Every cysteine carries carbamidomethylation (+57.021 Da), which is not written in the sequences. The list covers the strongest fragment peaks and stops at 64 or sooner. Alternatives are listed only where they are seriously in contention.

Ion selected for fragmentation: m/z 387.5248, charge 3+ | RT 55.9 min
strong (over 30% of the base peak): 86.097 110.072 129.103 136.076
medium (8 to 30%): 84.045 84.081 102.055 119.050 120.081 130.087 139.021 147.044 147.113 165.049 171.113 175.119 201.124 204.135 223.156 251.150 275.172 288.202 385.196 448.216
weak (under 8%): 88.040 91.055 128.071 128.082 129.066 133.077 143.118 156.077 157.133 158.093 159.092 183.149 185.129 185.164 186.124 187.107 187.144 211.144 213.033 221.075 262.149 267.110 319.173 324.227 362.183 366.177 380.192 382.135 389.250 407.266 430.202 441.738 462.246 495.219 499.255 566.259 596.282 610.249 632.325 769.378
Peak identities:
ion	m/z
Y immonium	136.076
L/I immonium	86.097
H immonium	110.072
y1-H2O	129.103
K-NH3 immonium	84.081
y1	147.113
y7^2	385.196
y2	204.135
y1-NH3	130.087
int(LH)	251.150
E immonium	102.055
E-H2O immonium	84.045
int(LH-CO)	223.156
y3	275.172
y6	632.325
y2-H2O	186.124
int(DLH)	366.177
int(HED)	382.135
int(DLHE)	495.219
int(LHE)	380.192
y7	769.378
int(LA)	185.129
y8^2	441.738
int(HE)	267.110
int(AG)	129.066
y9^2	499.255
int(LHE-H2O)	362.183
D immonium	88.040
int(LA-CO)	157.133
y2-NH3	187.107
Matches:
#1 YDLHEDLAGK | 99%
Modifications: none | Chemical formula: C51H77N13O18 | Calculated mass: 1159.5510 Da | Mass error: +1.4 ppm | Protein match: Retinol dehydrogenase 13 (dhs-24, Q9U1Y6) | Observed mass: 1159.553 Da

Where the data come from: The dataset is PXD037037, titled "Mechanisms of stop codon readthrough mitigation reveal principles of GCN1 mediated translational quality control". Species in the dataset: Caenorhabditis elegans and Homo sapiens. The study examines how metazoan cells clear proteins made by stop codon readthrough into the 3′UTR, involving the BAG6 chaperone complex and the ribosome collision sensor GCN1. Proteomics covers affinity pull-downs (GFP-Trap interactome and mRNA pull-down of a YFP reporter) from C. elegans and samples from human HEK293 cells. The digestion used trypsin. Fragmentation was carried out by HCD, with Q Exactive HF as the instrument.